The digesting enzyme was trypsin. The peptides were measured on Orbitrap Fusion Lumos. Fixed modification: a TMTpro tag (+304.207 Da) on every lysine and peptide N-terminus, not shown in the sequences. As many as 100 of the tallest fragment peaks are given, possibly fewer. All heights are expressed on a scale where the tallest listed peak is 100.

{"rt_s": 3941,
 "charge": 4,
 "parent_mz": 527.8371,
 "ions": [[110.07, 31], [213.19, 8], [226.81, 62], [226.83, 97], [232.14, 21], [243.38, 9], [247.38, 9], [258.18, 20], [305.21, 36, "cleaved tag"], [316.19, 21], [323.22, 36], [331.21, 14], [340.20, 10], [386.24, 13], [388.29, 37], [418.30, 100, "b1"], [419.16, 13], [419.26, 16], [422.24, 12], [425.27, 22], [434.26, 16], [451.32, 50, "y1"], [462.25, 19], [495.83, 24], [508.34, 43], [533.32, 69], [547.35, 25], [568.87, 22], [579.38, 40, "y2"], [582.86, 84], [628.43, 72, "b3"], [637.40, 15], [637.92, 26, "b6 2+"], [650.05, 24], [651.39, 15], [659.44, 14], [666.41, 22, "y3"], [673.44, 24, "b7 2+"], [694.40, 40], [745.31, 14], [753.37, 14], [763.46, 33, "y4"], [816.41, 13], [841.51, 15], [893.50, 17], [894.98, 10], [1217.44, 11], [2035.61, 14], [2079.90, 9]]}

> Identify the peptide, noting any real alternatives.
LPIVDKAPSQK (0.99)

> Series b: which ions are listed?
b1, b3, b6 and b7.

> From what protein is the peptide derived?
Putative arsenate reductase (Bd0355, Q6MQV1), residues 30 to 40.

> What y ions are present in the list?
y1, y2, y3 and y4.